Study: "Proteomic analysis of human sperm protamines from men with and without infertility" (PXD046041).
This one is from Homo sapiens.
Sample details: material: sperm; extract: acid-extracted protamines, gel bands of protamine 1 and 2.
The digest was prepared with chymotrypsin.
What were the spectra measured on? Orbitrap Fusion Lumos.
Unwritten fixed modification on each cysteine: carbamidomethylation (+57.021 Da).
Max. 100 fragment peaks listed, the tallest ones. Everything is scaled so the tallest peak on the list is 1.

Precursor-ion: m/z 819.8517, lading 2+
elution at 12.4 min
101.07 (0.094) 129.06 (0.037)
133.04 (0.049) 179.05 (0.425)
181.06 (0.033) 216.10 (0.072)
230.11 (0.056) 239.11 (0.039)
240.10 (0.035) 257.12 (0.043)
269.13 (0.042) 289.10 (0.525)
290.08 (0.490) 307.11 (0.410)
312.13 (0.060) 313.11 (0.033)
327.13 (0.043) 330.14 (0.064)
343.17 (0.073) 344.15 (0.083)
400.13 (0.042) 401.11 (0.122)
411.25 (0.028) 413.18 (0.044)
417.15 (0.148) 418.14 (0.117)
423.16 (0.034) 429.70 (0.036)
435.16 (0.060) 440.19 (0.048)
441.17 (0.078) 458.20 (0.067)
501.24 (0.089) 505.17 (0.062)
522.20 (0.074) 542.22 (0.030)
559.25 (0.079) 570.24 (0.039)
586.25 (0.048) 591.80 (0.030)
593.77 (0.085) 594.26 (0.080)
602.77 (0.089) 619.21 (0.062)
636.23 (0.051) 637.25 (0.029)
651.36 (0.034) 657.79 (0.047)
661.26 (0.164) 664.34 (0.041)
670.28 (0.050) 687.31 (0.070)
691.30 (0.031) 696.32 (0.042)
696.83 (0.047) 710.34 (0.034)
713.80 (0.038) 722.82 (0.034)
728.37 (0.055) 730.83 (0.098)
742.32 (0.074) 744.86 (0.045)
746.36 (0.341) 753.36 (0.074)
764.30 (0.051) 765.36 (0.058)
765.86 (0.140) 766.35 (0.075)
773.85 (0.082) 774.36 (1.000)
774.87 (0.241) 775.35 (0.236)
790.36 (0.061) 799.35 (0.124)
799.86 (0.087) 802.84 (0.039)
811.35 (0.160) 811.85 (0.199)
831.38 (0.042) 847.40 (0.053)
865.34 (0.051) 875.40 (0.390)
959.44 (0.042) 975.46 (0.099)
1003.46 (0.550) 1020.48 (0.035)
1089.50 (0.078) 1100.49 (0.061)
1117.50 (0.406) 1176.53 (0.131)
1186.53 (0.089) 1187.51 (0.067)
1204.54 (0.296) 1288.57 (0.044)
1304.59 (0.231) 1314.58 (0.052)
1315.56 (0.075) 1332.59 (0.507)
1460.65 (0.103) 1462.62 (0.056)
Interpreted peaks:
- 179.05: y(1)
- 307.11: y(2)
- 435.16: y(3)
- 522.20: y(4)
- 636.23: y(5)
- 764.30: y(6)
- 865.34: y(7)
- 343.17: b(3)
- 501.24: b(5)
- 661.26: b(6)
- 774.36: b(7)
- 875.40: b(8)
- 1003.46: b(9)
- 1117.50: b(10)
- 559.25: b(10) 2+
- 1204.54: b(11)
- 602.77: b(11) 2+
- 1332.59: b(12)
- 1460.65: b(13)
- 730.83: b(13) 2+
- 289.10: y(2)-H2O
- 290.08: y(2)-NH3
- 417.15: y(3)-H2O
- 418.14: y(3)-NH3
- 505.17: y(4)-NH3
- 619.21: y(5)-NH3
- 1100.49: b(10)-NH3
- 1186.53: b(11)-H2O
- 1187.51: b(11)-NH3
- 593.77: b(11)-H2O 2+
- 594.26: b(11)-NH3 2+
- 1314.58: b(12)-H2O
- 1315.56: b(12)-NH3
- 657.79: b(12)-H2O 2+
- 746.36: a(7)
- 847.40: a(8)
- 975.46: a(9)
- 1089.50: a(10)
- 1176.53: a(11)
- 1304.59: a(12)
- 216.10: SQ internal
- 230.11: TQ internal
- 257.12: QQ internal
- 312.13: QNS-H2O internal
- 330.14: QNS internal
- 344.15: TQN internal
- 458.20: QNSQ internal
- 101.07: Q immonium
- 133.04: C(cam) immonium
Top candidate: RGEGTCITQNSQQC 99%
Modifications: only the fixed ones
Calculated monoisotopic mass: 1637.6886 Da
Error: +0.1 ppm
Matched intensity: 72%
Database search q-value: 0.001
Protein's organism: Homo sapiens
Stretches of unproven order: R1-E3, G4-T5